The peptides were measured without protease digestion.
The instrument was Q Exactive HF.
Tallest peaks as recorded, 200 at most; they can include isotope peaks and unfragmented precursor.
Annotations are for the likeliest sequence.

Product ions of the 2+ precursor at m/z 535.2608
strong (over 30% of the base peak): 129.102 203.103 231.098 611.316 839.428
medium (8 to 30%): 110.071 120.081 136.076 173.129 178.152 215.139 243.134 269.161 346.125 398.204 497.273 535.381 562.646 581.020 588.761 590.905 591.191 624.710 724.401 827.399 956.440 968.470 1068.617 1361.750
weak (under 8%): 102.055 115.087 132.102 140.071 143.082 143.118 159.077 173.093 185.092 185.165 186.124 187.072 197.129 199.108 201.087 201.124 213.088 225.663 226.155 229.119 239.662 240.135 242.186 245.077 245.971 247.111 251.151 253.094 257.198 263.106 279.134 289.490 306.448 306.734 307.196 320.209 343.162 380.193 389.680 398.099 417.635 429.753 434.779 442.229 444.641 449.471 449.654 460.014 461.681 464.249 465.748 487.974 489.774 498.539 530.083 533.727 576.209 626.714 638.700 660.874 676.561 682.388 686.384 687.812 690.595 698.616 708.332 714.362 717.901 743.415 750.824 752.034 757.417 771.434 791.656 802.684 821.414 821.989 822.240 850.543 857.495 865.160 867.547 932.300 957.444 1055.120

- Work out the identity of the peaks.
  132.102: y1 | 269.161: y2 | 398.204: y3 | 497.273: y4 | 611.316: y5 | 724.401: y6 | 839.428: y7 | 968.470: y8 | 231.098: b2 | 346.125: b3 | 251.151: y2-H2O | 380.193: y3-H2O | 240.135: y4-H2O^2 | 821.414: y7-H2O | 213.088: b2-H2O | 203.103: a2 | 343.162: DLN internal | 442.229: DLNV internal | 102.055: imm. E | 110.071: imm. H

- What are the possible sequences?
  TEDLNVEHL
Confidence: near certain, 99%

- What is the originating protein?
  E3 ubiquitin-protein ligase UBR4 (UBR4, Q5T4S7), residues 803 to 811.

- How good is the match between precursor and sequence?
  Theory gives m/z 535.2617; the error is then -1.6 ppm.

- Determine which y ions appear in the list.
  y1, y2, y3, y4, y5, y6, y7 and y8.

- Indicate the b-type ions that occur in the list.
  b2 and b3.